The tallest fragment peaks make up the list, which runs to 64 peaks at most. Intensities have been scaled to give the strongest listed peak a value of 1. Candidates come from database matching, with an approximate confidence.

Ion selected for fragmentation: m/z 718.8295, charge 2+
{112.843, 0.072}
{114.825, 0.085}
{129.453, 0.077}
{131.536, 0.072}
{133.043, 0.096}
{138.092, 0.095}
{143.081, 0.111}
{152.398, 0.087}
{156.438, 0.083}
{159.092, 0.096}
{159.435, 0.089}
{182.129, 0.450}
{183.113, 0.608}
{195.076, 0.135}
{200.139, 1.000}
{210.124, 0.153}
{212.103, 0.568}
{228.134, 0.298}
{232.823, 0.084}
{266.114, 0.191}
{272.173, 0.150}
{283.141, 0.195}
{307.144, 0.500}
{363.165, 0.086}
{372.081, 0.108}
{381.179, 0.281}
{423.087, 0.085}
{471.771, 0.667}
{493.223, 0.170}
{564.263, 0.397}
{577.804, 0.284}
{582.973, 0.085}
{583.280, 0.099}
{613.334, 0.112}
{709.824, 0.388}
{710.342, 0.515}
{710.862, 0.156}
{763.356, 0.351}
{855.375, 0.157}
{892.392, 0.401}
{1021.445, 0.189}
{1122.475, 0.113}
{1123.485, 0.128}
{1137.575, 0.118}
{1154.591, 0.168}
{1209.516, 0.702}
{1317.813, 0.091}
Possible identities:
- QVSTEEAQAWC[+57.0215]K	0.99
Chemical formula: C60H93N17O22S
Intensity explained: 46%
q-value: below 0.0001
Measured neutral mass: 1435.644 Da
Explained peaks: 133.043 imm. C(cam), 159.092 imm. W, 200.139 a2, 210.124 b2-H2O, 228.134 b2, 307.144 y2, 493.223 y3, 564.263 y4, 709.824 parent-H2O^2+, 763.356 y6, 855.375 b8-H2O, 892.392 y7, 1021.445 y8, 1122.475 y9, 1123.485 y9 iso1, 1209.516 y10

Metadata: organism=Mus musculus. Sample details: strain: F9; tumor type: teratocarcinoma; extract: membrane-enriched fraction. Proteins were digested with trypsin. The measurements used Q Exactive as the mass spectrometer and HCD for fragmentation.